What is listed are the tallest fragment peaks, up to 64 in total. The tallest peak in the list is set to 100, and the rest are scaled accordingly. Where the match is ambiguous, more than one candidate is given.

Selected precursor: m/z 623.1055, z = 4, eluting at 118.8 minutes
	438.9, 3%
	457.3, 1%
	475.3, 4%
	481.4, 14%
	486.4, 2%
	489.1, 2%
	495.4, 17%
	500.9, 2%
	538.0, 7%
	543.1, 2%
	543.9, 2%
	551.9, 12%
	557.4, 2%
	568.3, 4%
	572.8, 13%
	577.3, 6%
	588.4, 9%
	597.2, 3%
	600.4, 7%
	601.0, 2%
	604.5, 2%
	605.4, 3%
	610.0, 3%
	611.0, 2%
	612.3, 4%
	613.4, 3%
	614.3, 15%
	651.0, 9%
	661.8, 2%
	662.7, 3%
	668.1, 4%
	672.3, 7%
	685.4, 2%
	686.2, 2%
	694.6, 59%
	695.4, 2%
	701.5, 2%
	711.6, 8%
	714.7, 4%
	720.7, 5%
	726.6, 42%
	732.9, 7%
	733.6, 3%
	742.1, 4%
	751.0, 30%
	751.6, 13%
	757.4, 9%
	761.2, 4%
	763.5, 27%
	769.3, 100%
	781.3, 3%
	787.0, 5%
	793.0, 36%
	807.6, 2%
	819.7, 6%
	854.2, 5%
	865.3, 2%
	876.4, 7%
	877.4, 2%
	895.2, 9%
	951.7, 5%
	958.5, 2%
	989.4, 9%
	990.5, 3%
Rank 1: IAQYERDILSTIKQELLQSLK, high, 99%
Formula: C111H189N29O35; Monoisotopic mass: 2488.3901 Da; Mass error: +1.1 ppm; Share of listed intensity explained: 63%; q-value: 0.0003
Peak identities:
	438.9, 3% [none]
	457.3, 1% [none]
	475.3, 4% [y4]
	481.4, 14% [none]
	486.4, 2% [none]
	489.1, 2% [none]
	495.4, 17% [b8²⁺]
	500.9, 2% [none]
	538.0, 7% [none]
	543.1, 2% [none]
	543.9, 2% [none]
	551.9, 12% [b9²⁺]
	557.4, 2% [none]
	568.3, 4% [none]
	572.8, 13% [none]
	577.3, 6% [none]
	588.4, 9% [y5]
	597.2, 3% [none]
	600.4, 7% [y10²⁺]
	601.0, 2% [none]
	604.5, 2% [none]
	605.4, 3% [b5]
	610.0, 3% [none]
	611.0, 2% [none]
	612.3, 4% [none]
	613.4, 3% [none]
	614.3, 15% [none]
	651.0, 9% [y11²⁺]
	661.8, 2% [none]
	662.7, 3% [none]
	668.1, 4% [none]
	672.3, 7% [none]
	685.4, 2% [none]
	686.2, 2% [none]
	694.6, 59% [y12²⁺]
	695.4, 2% [none]
	701.5, 2% [none]
	711.6, 8% [none]
	714.7, 4% [none]
	720.7, 5% [none]
	726.6, 42% [y18³⁺]
	732.9, 7% [none]
	733.6, 3% [none]
	742.1, 4% [none]
	751.0, 30% [y13²⁺]
	751.6, 13% [none]
	757.4, 9% [b13-H2O²⁺]
	761.2, 4% [none]
	763.5, 27% [none]
	769.3, 100% [y19³⁺]
	781.3, 3% [none]
	787.0, 5% [none]
	793.0, 36% [y20³⁺]
	807.6, 2% [none]
	819.7, 6% [none]
	854.2, 5% [none]
	865.3, 2% [none]
	876.4, 7% [b7]
	877.4, 2% [b7 M+1]
	895.2, 9% [b15²⁺]
	951.7, 5% [b16²⁺]
	958.5, 2% [none]
	989.4, 9% [b8]
	990.5, 3% [b8 M+1]

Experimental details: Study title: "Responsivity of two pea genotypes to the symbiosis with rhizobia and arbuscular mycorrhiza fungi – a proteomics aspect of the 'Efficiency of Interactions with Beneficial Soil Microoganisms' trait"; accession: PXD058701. Taxonomy: Lathyrus oleraceus. Digest: trypsin. Instrument: LTQ Orbitrap, CID. Fragment tolerance: 0.5 m/z.